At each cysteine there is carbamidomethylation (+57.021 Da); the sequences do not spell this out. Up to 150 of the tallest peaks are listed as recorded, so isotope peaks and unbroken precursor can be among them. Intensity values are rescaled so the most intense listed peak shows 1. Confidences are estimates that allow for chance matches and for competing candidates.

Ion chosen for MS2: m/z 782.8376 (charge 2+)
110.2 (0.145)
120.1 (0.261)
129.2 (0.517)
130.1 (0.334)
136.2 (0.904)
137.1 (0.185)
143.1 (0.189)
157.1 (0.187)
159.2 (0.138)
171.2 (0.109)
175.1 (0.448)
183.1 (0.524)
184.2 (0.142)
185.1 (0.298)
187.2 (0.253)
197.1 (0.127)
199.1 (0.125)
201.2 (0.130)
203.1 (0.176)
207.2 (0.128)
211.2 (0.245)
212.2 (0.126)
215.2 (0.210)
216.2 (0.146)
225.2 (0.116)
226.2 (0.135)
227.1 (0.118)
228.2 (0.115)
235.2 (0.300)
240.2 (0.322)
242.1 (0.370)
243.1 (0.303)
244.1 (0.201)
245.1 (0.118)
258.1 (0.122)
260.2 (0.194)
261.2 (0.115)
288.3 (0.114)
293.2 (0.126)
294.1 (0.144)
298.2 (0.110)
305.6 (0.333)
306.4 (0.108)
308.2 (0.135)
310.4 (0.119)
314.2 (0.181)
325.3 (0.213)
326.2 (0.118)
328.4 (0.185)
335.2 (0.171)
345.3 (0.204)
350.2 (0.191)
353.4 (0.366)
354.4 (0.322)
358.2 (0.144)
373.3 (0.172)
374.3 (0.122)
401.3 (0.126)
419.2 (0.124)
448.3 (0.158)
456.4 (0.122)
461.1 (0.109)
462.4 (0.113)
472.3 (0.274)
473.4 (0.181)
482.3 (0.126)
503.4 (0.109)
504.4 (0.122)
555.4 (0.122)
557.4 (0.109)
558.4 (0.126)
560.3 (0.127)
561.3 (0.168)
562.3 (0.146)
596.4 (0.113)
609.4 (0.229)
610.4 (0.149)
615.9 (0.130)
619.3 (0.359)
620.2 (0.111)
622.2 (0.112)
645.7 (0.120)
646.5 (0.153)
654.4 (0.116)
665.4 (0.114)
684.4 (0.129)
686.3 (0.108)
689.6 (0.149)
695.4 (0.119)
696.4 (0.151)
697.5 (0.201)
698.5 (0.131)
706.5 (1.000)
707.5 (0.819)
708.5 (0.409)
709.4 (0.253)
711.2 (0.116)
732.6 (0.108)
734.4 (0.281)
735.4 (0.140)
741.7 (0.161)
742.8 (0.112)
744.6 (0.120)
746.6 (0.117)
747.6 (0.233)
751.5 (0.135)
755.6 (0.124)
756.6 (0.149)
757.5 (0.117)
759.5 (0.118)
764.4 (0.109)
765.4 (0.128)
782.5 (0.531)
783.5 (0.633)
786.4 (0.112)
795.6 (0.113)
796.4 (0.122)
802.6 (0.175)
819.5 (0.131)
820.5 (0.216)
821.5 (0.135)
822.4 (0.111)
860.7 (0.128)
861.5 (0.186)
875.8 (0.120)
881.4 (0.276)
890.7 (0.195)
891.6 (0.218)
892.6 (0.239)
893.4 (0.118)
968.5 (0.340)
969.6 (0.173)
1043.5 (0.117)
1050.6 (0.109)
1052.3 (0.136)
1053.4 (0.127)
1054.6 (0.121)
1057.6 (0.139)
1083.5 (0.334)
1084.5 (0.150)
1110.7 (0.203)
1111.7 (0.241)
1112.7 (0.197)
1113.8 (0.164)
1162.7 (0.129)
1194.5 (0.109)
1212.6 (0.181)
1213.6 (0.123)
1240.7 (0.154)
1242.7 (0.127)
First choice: (pyro)-QQIEDSFDGNICR
Match confidence: 90%
Lower-ranked matches: none
Elemental formula: C64H97N19O25S
Monoisotopic mass: 1563.6624 Da
Precursor error: -1.1 ppm
Intensity explained: 15%
Cleavages seen: 10 of 12
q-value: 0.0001
From protein: FAD-binding PCMH-type domain-containing protein (A0A913X1S1)
Fragment ions: 120.1 [immonium F]; 157.1 [y1-H2O]; 175.1 [y1]; 240.2 [b2]; 325.3 [a3]; 335.2 [y2 or b3-H2O]; 448.3 [y3]; 482.3 [b4]; 562.3 [y4]; 619.3 [y5]; 620.2 [y5 isotope]; 684.4 [b6]; 734.4 [y6]; 735.4 [y6 isotope]; 881.4 [y7]; 968.5 [y8]; 969.6 [y8 isotope]; 1083.5 [y9]; 1084.5 [y9 isotope]; 1212.6 [y10]

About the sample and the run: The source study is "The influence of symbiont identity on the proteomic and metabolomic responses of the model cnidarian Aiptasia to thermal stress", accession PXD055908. organism=Exaiptasia diaphana. Digestion: trypsin. The fragmentation method was HCD, and the measurements were made on Orbitrap Fusion Lumos. Fragment masses are of low resolution, good to about 0.5 m/z.